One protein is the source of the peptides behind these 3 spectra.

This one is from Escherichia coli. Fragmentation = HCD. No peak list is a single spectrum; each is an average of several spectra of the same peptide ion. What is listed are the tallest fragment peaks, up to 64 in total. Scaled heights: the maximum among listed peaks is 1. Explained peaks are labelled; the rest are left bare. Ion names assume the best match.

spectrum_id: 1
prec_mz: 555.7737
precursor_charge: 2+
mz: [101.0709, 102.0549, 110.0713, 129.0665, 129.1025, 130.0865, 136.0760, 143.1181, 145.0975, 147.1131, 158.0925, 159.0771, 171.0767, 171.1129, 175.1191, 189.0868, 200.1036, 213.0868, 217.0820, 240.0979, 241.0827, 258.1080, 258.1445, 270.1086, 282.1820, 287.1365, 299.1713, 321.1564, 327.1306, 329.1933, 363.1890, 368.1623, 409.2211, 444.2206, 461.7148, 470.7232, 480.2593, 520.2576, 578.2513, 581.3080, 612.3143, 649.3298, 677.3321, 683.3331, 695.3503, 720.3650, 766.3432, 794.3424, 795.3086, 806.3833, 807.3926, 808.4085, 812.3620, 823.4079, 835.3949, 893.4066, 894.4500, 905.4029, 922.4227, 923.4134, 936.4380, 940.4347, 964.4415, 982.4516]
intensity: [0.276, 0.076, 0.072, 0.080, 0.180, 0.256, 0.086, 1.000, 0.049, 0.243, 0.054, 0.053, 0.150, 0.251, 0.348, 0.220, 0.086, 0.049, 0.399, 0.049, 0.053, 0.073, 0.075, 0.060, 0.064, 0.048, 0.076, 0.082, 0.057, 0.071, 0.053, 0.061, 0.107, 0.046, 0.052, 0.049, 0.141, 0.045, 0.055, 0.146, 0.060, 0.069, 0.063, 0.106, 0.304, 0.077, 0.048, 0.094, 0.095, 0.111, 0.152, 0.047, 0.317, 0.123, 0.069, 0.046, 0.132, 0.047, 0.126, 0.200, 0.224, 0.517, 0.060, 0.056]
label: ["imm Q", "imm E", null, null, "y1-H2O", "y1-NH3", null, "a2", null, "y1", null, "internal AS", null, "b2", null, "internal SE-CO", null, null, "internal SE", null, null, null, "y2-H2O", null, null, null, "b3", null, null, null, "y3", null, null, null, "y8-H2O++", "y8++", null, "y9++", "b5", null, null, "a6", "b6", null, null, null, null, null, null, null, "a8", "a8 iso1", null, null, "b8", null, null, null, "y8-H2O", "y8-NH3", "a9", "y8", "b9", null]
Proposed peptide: AVQEQVASEK + a sodium ion in place of a proton (+21.982 Da) (site open) (prob. 0.99)

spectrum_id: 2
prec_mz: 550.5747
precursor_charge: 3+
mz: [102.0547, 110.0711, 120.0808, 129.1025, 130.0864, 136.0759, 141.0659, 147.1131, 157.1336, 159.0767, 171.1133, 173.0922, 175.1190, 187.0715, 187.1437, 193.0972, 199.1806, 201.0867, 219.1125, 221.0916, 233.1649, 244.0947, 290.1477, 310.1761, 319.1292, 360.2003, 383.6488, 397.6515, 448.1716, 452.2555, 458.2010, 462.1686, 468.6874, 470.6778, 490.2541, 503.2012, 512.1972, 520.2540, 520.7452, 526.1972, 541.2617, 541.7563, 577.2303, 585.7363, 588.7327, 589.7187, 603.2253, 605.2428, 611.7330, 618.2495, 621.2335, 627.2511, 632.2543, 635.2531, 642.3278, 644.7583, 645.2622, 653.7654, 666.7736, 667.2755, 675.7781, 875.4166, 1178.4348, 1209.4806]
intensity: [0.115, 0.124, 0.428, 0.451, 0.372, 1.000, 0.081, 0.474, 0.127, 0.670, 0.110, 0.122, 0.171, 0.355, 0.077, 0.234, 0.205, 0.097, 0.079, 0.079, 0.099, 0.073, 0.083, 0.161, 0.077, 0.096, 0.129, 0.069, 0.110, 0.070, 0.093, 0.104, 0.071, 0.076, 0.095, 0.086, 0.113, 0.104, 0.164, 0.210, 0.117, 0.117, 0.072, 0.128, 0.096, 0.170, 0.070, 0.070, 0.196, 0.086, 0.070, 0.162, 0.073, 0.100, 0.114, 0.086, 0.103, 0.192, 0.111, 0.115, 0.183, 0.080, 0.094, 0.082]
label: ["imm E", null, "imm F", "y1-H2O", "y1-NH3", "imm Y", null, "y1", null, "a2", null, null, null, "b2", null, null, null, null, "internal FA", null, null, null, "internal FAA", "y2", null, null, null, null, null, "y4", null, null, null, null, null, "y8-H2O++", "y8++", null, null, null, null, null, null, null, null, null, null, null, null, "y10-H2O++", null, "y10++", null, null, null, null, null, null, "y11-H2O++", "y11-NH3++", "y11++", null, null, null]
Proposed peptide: DALPTEEEQFAAYK with a potassium ion in place of a proton (+37.956 Da) (unlocalised) (prob. 0.99)

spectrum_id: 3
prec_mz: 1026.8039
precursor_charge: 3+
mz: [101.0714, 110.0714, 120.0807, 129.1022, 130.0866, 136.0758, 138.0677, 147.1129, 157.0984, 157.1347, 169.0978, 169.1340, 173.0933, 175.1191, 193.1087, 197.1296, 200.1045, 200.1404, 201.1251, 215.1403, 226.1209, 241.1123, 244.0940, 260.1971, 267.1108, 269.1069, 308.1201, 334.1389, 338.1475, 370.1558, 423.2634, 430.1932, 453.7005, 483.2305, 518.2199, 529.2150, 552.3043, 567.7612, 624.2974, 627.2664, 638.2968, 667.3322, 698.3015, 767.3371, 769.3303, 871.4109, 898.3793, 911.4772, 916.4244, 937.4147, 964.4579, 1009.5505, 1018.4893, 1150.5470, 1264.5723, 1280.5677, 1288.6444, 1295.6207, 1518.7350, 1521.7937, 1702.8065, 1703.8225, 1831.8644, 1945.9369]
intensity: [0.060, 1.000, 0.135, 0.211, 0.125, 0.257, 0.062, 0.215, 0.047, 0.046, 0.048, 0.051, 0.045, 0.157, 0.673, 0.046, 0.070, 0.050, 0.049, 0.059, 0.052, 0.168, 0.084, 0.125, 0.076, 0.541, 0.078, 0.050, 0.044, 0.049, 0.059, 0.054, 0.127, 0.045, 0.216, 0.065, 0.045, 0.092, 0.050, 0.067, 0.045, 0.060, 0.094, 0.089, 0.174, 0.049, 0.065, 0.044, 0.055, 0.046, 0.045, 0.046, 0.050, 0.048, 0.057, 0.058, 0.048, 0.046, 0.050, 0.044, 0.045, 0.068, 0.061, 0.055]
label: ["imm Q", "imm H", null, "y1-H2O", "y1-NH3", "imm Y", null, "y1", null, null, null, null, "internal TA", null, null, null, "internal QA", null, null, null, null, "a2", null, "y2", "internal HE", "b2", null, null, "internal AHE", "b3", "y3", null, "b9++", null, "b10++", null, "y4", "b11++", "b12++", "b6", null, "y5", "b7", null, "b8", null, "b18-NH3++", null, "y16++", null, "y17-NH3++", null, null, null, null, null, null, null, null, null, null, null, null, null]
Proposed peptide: HMTADAAAHEVIEGQASALEELDDEYLK and a sodium ion in place of a proton (+21.982 Da), position not fixed by the fragments (prob. 0.99)

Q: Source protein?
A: Phosphoenolpyruvate-protein phosphotransferase (ptsI, P08839).

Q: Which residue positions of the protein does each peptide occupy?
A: HMTADAAAHEVIEGQASALEELDDEYLK (97-124), AVQEQVASEK (241-250), DALPTEEEQFAAYK (305-318).

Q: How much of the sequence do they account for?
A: Covered residues: 52/575 (9%).